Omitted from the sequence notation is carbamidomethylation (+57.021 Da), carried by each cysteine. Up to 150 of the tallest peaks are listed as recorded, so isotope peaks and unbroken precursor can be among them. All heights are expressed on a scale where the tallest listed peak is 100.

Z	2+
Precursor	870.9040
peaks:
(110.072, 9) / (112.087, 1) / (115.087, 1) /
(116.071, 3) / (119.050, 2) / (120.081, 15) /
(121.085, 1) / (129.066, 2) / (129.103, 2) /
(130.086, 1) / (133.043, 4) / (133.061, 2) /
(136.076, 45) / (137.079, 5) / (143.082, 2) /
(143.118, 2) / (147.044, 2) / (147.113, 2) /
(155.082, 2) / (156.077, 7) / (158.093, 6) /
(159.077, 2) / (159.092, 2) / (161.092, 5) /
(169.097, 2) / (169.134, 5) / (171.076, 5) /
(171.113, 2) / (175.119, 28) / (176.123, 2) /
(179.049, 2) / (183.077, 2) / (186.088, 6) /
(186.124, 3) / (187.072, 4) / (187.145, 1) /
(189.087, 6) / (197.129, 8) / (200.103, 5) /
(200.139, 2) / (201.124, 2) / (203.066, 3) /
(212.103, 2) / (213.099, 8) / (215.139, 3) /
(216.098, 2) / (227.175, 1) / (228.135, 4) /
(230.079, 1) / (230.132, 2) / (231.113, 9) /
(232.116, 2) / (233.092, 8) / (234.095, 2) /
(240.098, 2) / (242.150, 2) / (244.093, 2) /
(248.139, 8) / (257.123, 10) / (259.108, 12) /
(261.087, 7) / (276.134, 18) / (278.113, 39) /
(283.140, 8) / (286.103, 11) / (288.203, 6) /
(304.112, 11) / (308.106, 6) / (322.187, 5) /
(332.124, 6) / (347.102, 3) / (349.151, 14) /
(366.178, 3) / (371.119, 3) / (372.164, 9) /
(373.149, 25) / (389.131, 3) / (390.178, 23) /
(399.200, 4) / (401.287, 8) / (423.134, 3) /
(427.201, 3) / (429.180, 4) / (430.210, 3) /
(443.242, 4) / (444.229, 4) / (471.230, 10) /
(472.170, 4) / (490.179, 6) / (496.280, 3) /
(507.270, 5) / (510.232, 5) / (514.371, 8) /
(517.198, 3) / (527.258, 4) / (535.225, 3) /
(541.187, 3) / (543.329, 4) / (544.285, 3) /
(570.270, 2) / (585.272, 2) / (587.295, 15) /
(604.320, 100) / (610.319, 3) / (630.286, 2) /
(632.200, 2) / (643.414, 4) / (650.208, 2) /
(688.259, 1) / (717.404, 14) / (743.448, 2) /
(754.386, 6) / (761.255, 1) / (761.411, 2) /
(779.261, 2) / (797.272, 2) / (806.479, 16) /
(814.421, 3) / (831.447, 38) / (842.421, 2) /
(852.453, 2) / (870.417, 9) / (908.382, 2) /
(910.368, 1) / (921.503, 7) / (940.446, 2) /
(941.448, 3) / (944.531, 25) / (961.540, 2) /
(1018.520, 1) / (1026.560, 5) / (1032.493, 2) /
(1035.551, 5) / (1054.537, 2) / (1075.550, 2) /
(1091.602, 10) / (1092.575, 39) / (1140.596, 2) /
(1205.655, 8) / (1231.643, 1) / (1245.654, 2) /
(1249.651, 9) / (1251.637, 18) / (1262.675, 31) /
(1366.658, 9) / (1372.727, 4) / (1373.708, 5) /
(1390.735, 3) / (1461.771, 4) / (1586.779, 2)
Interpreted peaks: 175.119 (y1 +R), 322.187 (y2 +F), 507.270 (y4 +GQ), 604.320 (y5 +P), 717.404 (y6 +I), 831.447 (y7 +N), 944.531 (y8 +I), 1091.602 (y9 +F), 1251.637 (y10 +C), 1366.658 (y11 +D), 189.087 (b2 +TS), 304.112 (b3 +D), 490.179 (b5 +AD), 650.208 (b6 +C), 797.272 (b7 +F), 910.368 (b8 +I), 158.093 (y1-NH3), 587.295 (y5-NH3), 814.421 (y7-NH3), 171.076 (b2-H2O), 286.103 (b3-H2O), 472.170 (b5-H2O), 632.200 (b6-H2O), 779.261 (b7-H2O), 161.092 (a2), 283.140 (int. PGQ), 347.102 (int. ADC), 389.131 (int. SDAD), 423.134 (int. DCF), 430.210 (int. PGQF), 112.087 (Imm-R-NH3), 120.081 (Imm-F), 133.043 (Imm-C(cam)), 121.085 (Imm-F isotope), 176.123 (y1 isotope)
ID: TSDADCFINIPGQFR
Posterior probability: 0.99
Other candidates: none found
Modifications: only the fixed ones | Molecular formula: C75H113N21O25S | Precursor error: -0.2 ppm | Share of listed intensity explained: 37% | Bond coverage: 12 of 14 | Precursor neutral mass: 1739.793 Da | Order taken from the database: T1-S2, G12-Q13

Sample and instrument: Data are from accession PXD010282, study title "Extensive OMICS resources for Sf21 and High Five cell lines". Species in the dataset: Spodoptera frugiperda and Trichoplusia ni. Experimental condition: strain: Sf21; material: cells; extract: tryptic peptides, high pH reversed-phase prefractionated; method: MaxQuant Andromeda peak list, HCD FTMS. Enzyme: trypsin. Fragments with a clear isotope pattern were recalculated as singly charged ions.